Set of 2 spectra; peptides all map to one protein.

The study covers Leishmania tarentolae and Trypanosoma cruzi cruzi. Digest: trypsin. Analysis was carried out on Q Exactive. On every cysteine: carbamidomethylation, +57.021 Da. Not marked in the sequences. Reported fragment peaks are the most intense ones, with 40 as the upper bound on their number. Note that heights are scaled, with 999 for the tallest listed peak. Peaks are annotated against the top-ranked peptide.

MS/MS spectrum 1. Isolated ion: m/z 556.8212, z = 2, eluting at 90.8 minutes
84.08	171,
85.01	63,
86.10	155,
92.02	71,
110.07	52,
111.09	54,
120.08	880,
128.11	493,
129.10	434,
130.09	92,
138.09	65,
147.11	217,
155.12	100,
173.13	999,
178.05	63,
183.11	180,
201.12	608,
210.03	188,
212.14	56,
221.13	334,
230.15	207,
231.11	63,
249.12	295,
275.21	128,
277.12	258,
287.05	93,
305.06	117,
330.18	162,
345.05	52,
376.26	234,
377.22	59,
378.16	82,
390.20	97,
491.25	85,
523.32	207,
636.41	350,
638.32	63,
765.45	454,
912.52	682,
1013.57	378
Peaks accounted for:
| m/z | ion |
|---|---|
| 147.11 | y1 +K |
| 275.21 | y2 +K |
| 376.26 | y3 +T |
| 523.32 | y4 +F |
| 636.41 | y5 +L |
| 765.45 | y6 +E |
| 912.52 | y7 +F |
| 1013.57 | y8 +T |
| 201.12 | b2 +VT |
| 129.10 | y1-18 |
| 130.09 | y1-17 |
| 183.11 | b2-18 |
| 330.18 | b3-18 |
| 173.13 | a2 |
| 212.14 | int. TK-18 |
| 221.13 | int. TF-28 |
| 230.15 | int. TK |
| 231.11 | int. TF-18 |
| 249.12 | int. TF |
| 277.12 | int. FE |
| 377.22 | int. FTK |
| 378.16 | int. TFE |
| 390.20 | int. FEL |
| 491.25 | int. TFEL |
| 84.08 | imm. K-17 |
| 86.10 | imm. L/I |
| 120.08 | imm. F |
Candidate sequences: {"VTFELFTKK": "99%"}

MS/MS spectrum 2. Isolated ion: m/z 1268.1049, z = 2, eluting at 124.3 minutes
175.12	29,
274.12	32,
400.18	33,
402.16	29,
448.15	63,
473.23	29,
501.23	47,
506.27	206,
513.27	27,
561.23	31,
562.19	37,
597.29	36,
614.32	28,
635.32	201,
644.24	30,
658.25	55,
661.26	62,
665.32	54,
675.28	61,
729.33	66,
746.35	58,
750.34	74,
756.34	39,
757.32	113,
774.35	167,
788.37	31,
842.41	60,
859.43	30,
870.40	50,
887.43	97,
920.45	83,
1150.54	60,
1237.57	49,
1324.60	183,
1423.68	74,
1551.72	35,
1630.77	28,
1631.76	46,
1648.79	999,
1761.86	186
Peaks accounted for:
| m/z | ion |
|---|---|
| 175.12 | y1 +R |
| 506.27 | y4 +PSF |
| 635.32 | y5 +E |
| 750.34 | y6 +D |
| 920.45 | y8 +GI |
| 1150.54 | y10 +TE |
| 1237.57 | y11 +S |
| 1324.60 | y12 +S |
| 1423.68 | y13 +V |
| 1551.72 | y14 +Q |
| 1648.79 | y15 +P |
| 1761.86 | y16 +L |
| 274.12 | b2 +LC |
| 561.23 | b5 +TGE |
| 675.28 | b6 +N |
| 774.35 | b7 +V |
| 887.43 | b8 +L |
| 1630.77 | y15-18 |
| 1631.76 | y15-17 |
| 658.25 | b6-17 |
| 756.34 | b7-18 |
| 757.32 | b7-17 |
| 870.40 | b8-17 |
| 746.35 | a7 |
| 859.43 | a8 |
| 400.18 | int. GENV |
| 402.16 | int. TGEN |
| 448.15 | int. CTGE |
Candidate sequences: {"LCTGENVLPQVSSTEGIDEPSFR": "99%"}

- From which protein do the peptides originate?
  Cyclophilin-like protein (LtaPh_3632100, A0A640KWL3, Leishmania tarentolae).

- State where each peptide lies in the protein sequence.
  VTFELFTKK (149-157), LCTGENVLPQVSSTEGIDEPSFR (168-190).

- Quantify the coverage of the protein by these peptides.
  They account for 32 of the protein's 319 residues (10%).